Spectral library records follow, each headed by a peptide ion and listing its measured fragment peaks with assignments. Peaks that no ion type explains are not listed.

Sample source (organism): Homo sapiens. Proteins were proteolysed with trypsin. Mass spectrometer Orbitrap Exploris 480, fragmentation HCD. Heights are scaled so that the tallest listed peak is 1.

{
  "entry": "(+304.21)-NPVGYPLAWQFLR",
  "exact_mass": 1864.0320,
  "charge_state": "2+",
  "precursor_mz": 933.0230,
  "mz": [112.087,120.081,136.076,158.092,159.091,169.133,175.119,183.149,197.129,211.144,254.150,258.124,282.181,288.203,305.214,315.145,386.182,389.218,391.262,417.213,419.257,435.271,468.261,516.310,563.330,587.385,596.319,615.379,672.400,732.383,743.388,749.410,807.465,820.447,835.463,1013.557,1030.583,1116.645,1193.647,1250.668,1349.736,1429.770,1446.787],
  "y": [0.056,0.162,0.262,0.096,0.195,0.156,0.463,0.088,0.082,0.077,0.112,0.061,0.175,0.057,0.279,0.093,0.058,0.155,0.315,0.077,1.000,0.062,0.075,0.186,0.079,0.106,0.116,0.185,0.282,0.059,0.076,0.088,0.129,0.077,0.248,0.110,0.451,0.063,0.091,0.357,0.063,0.073,0.768],
  "ann": ["imm R-NH3","imm F","imm Y","y1-NH3","imm W","int(PV-CO)","y1","int(PL-CO)","int(PV)","int(PL)","int(PVG)","int(AW)","int(PLA)","y2","cleaved tag","int(WQ)","int(AWQ)","int(QFL)","a1","int(PVGY)","b1","y3","int(PLAW)","b2","y4","a3","int(PLAWQ)","b3","b4","y5-NH3","int(PLAWQF)","y5","a5","y6","b5","y8-NH3","y8","b8","y9","y10","y11","y12-NH3","y12"]
}
Est. probability: 99%

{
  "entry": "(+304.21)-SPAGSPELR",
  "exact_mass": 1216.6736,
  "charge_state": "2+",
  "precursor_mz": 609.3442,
  "mz": [112.087,158.092,175.119,226.118,271.176,288.203,305.214,313.150,340.186,364.251,392.246,497.271,514.298,539.247,560.336,617.358,658.351,676.395,686.378,704.390,729.388,809.415,826.441,902.490,930.484],
  "y": [0.076,0.166,0.914,0.079,0.179,1.000,0.208,0.145,0.137,0.194,0.572,0.346,0.233,0.088,0.135,0.185,0.108,0.099,0.134,0.348,0.075,0.176,0.661,0.058,0.194],
  "ann": ["imm R-NH3","y1-NH3","y1","int(PAG)","y2-NH3","y2","cleaved tag","int(PAGS)","int(PEL)","a1","b1","y4-NH3","y4","int(PAGSPE)","b3","b4","y6","a5","b5-H2O","b5","y7","y8-NH3","y8","a7","b7"]
}
Est. probability: 99%

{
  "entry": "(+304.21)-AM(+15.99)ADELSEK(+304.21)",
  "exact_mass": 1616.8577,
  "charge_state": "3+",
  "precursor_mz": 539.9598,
  "mz": [281.680,305.214,348.256,376.251,451.320,459.289,523.287,530.324,562.352,566.329,580.362,594.324,645.353,667.395,709.351,774.395,810.398,838.394],
  "y": [0.077,0.370,0.079,0.673,1.000,0.150,0.588,0.079,0.104,0.064,0.376,0.251,0.346,0.664,0.443,0.365,0.125,0.558],
  "ann": ["y2-H2O^2+","cleaved tag","a1","b1","y1","b2-CH4SO","b2","b3-CH4SO","y2-H2O","a3","y2","b3","b4-CH4SO","y3","b4","b5-CH4SO","a5","b5"]
}
Est. probability: 99%

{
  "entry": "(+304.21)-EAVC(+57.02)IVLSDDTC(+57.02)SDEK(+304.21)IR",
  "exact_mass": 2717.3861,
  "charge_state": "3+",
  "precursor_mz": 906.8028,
  "mz": [175.119,246.127,260.107,274.122,288.203,305.214,331.143,373.190,406.262,425.277,434.257,444.227,477.299,505.294,576.367,604.362,656.846,714.359,720.505,736.399,764.393,815.389,849.482,849.548,871.933,877.477,921.463,964.574,976.546,1051.608,1089.630,1211.640,1312.685,1427.714,1542.740,1612.754,1629.772,1742.854,1841.923],
  "y": [0.457,0.170,0.077,0.148,0.086,0.184,0.187,0.126,0.143,0.179,0.621,0.069,0.072,0.674,0.126,0.796,0.242,0.112,0.118,0.162,1.000,0.059,0.113,0.377,0.073,0.591,0.062,0.062,0.394,0.098,0.110,0.110,0.298,0.180,0.152,0.068,0.409,0.346,0.187],
  "ann": ["y1","int(C(+57.02)I-CO)","int(VC(+57.02))","int(C(+57.02)I)","y2","cleaved tag","int(AVC(+57.02))","int(VC(+57.02)I)","a1","y4^2+","b1","int(AVC(+57.02)I)","a2","b2","a3","b3","y8^2+","y9^2+","y3","a4","b4","y11^2+","a5","y4","y12^2+","b5","y13^2+","y5","b6","y6","b7","y7","y8","y9","y10","y11-NH3","y11","y12","y13"]
}
Est. probability: 99%

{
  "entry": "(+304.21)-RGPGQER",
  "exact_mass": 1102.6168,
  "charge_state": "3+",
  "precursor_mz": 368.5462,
  "mz": [112.087,157.108,158.092,175.119,231.161,283.141,287.136,293.650,304.162,305.214,336.710,400.738,415.193,432.220,489.239,501.310,586.294,626.289,643.315],
  "y": [0.418,0.061,0.231,1.000,0.185,0.072,0.061,0.154,0.081,0.148,0.127,0.105,0.062,0.105,0.354,0.380,0.284,0.077,0.819],
  "ann": ["imm R-NH3","y1-H2O","y1-NH3","y1","b1^2+","int(PGQ)","y2-NH3","y5^2+","y2","cleaved tag","b4^2+","b5^2+","y3-NH3","y3","y4","b2-NH3","y5","y6-NH3","y6"]
}
Est. probability: 99%